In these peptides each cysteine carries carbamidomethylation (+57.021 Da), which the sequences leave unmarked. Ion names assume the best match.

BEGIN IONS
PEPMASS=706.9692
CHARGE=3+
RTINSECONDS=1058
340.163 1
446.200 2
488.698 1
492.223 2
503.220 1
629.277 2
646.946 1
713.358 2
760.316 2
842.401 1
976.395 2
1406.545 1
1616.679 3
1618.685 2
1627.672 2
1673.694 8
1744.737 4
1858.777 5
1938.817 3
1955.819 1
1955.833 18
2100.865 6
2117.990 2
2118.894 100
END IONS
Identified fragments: 492.223 [y4] | 629.277 [y5 +H] | 760.316 [y6 +M] | 976.395 [y8 +SE] | 488.698 [y8 2+] | 1406.545 [y11 +EWD] | 1616.679 [y13 +PI] | 1673.694 [y14 +G] | 1744.737 [y15 +A] | 1858.777 [y16 +N] | 1955.833 [y17 +P] | 446.200 [b4] | 503.220 [b5 +G] | 713.358 [b7 +PI] | 842.401 [b8 +E] | 1627.672 [b14] | 1938.817 [y17-NH3] | 2118.894 [prec] | 340.163 [int(PNAG)]
Sequence: YPNAGPIEWDSEMHGMER
Reliability: 0.99
Formula: C91H131N25O30S2; Precursor mass error: -3.6 ppm; Share of listed intensity explained: 93%; Cleavages seen: 11 of 17; Protein match: Uncharacterized protein (Amuc_1409, B2UKV9); Protein positions: 41-58; Species: Akkermansia muciniphila; Neutral mass: 2117.886 Da; Order taken from the database: P6-I7, W9-D10, S11-E12, G15-R18

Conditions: The sample derives from Akkermansia muciniphila ATCC BAA-835. Sample conditions: strain: ATCC BAA-835; treatment: monoculture; medium: BHI base medium; material: cell pellet; time: 24 h. Protein cleavage by trypsin. Instrument: timsTOF Pro.